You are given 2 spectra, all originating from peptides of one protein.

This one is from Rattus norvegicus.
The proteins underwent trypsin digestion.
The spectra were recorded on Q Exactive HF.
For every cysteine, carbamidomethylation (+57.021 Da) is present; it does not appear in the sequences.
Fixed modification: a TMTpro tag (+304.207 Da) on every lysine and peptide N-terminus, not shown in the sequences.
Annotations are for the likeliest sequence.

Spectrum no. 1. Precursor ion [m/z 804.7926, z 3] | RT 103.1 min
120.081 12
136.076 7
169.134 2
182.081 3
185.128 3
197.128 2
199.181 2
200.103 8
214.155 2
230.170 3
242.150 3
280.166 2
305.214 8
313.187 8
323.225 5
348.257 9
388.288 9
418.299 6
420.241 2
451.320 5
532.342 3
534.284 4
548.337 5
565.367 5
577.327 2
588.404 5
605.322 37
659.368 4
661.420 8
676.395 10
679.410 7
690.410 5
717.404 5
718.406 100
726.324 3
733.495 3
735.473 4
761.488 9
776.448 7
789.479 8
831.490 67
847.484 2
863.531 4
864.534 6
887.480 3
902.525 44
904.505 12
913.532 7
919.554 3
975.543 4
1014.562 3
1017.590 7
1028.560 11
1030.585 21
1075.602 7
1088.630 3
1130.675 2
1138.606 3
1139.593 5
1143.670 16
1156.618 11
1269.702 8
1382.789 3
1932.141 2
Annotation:
mz,ion
136.076,Imm-Y
182.081,y1
185.128,internal AL
200.103,internal AQ
214.155,internal QL-CO
242.150,internal QL
305.214,cleaved tag
313.187,internal LAQ
420.241,b1
534.284,b2
548.337,internal DK
577.327,a3
605.322,b3
661.420,internal DKL
676.395,internal QDK
690.410,a4
718.406,b4
776.448,internal DKLD
789.479,internal IQDK
831.490,b5
902.525,b6
913.532,y5
1028.560,y6
1030.585,b7
1138.606,y7-H2O
1139.593,y7-NH3
1143.670,b8
1156.618,y7
1269.702,y8
1382.789,y9
1932.141,b12
Peptide matches:
- DNALLAQLIQDKLDAY [0.99]

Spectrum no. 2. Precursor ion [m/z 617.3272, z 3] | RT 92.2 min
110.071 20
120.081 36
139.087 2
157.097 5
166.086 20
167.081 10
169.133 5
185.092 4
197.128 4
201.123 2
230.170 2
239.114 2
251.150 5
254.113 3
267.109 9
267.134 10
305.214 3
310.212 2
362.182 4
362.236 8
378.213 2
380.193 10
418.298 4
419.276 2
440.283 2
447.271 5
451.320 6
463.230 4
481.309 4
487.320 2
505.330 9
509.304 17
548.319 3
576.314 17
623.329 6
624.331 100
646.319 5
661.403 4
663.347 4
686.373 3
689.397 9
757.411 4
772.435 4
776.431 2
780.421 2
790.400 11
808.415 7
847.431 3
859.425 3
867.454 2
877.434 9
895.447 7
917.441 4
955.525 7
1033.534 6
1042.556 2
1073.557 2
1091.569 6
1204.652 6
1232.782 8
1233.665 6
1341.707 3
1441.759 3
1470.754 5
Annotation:
mz,ion
110.071,Imm-H
120.081,Imm-F
157.097,internal PS-CO
166.086,y1
167.081,internal PS-H2O
169.133,internal PV-CO
185.092,internal PS
197.128,internal PV
239.114,internal HE-CO
251.150,internal LH
267.109,internal HE
267.134,y2
305.214,cleaved tag
310.212,internal PVL
362.182,internal LHE-H2O
362.236,b1
380.193,internal LHE
447.271,internal PVLH
481.309,a2
509.304,b2
576.314,internal PVLHE
624.331,b3
646.319,y5
689.397,internal PVLHEL
780.421,a5
790.400,b5-H2O
808.415,b5
867.454,a6
877.434,b6-H2O
895.447,b6
955.525,y8
1042.556,y9
1073.557,b8-H2O
1091.569,b8
1204.652,b9
1341.707,b10
1470.754,b11
Peptide matches:
- GFDPSSPVLHELTF [0.99]

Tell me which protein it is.
Syntaxin-binding protein 1 (Stxbp1, P61765).

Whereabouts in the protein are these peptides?
DNALLAQLIQDKLDAY (197-212), GFDPSSPVLHELTF (236-249).

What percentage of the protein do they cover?
Sequence coverage: 30/594 residues, 5%.